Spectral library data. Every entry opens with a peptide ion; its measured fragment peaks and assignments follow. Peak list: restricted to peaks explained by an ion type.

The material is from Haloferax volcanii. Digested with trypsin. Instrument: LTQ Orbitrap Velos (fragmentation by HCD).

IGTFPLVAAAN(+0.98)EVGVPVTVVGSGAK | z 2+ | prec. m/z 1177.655
120.081 16 F immonium
129.102 5 y1-H2O
130.086 5 y1-NH3
147.113 4 y1
169.133 6 internal VP-CO
171.113 13 b2
183.149 46 internal PL-CO
197.128 13 internal VP
211.144 68 internal PL
242.151 4 internal VAA
245.075 4 internal N(+0.98)E
245.127 7 internal FP
254.150 24 b3-H2O
272.161 16 b3
275.172 10 y3
280.165 12 internal PVT-H2O
298.176 18 internal PVT
310.213 43 internal PLV
353.221 16 internal VGVP
358.214 8 internal FPL
362.205 9 y4
381.249 27 internal PLVA
391.236 6 a4
397.245 25 internal VPVT
401.170 5 internal N(+0.98)EVG
401.216 8 b4-H2O
403.196 7 internal GTFP
419.226 41 b4
452.287 13 internal PLVAA
457.283 4 internal FPLV
488.285 5 a5
496.315 14 internal PVTVV
498.271 12 b5-H2O
516.275 6 b5
518.293 37 y6
617.362 15 y7
718.411 23 y8
914.529 100 y10
1070.631 19 y12
1169.692 10 y13
1298.731 5 y14
1413.776 12 y15
1484.810 4 y16
1555.844 6 y17
1626.896 10 y18
Conf.: 99%